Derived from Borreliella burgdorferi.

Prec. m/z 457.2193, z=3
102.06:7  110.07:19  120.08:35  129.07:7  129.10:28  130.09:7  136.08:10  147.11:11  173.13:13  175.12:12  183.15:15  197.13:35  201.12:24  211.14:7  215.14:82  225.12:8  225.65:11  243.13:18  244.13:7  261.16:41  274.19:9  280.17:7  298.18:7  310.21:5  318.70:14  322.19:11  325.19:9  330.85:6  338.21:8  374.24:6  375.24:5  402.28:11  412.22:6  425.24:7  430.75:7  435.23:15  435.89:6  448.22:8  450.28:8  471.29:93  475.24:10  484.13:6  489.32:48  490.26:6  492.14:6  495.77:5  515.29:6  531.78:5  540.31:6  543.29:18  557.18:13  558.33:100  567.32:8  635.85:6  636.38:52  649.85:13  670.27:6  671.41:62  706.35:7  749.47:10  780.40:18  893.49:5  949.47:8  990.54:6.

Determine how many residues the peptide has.
11 residues.

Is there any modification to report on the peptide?
Yes. Modification list: oxidation on M1.

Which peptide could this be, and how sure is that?
  M(ox)DNDEIFSKVR [confident, 99%]

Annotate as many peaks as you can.
y(1) 175.12, y(2) 274.19, y(3) 402.28, y(4) 489.32, y(5) 636.38, y(5) 2+ 318.70, y(6) 749.47, y(6) 2+ 375.24, b(4) 492.14, y(7)-H2O 2+ 430.75, b(5)-CH4SO 557.18, b(6)-CH4SO 670.27, prec-CH4SO 3+ 435.89, immonium E 102.06, immonium F 120.08

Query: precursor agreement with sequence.
Error +1.2 ppm vs. calculated m/z 457.2187.